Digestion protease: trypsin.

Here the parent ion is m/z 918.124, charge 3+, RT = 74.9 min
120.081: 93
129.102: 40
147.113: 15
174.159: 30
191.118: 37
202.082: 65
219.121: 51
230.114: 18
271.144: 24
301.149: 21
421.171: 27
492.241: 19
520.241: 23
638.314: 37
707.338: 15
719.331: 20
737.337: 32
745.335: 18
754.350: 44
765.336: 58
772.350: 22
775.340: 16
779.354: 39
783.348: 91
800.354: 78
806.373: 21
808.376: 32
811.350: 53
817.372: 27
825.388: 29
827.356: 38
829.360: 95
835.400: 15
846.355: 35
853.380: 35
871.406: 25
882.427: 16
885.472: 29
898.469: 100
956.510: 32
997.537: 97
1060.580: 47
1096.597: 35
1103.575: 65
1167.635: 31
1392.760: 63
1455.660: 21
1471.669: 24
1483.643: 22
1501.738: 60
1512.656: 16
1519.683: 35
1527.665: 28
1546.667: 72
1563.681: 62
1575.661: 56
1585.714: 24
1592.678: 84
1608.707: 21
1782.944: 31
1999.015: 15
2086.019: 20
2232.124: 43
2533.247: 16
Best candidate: FASDVFSTN(deam)FKDPGAAVVFINDYVK (90%) or FASDVFSTNFKDPGAAVVFINDYVK via the M+1 peak (5%)
Either deamidation, or the instrument picked a heavier isotope.
Modified residues: deamidation on N9
Chemical formula: C129H186N28O39
Bond coverage: 11 of 24
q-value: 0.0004
Precursor neutral mass: 2751.350 Da
Order taken from the database: F1-D4, F6-S7, T8-N9, F10-D12, P13-A15, F19-I20, N21-V24
Annotation, assuming the first: y1 147.113, y5 638.314, y7 898.469, y8 997.537, y9 1096.597, y10 1167.635, y13 1392.760, y16 1782.944, y18 1999.015, b4 421.171, b5 520.241, b7 754.350, b15 1585.714, y1-H2O 129.102, a2 191.118, imm F 120.081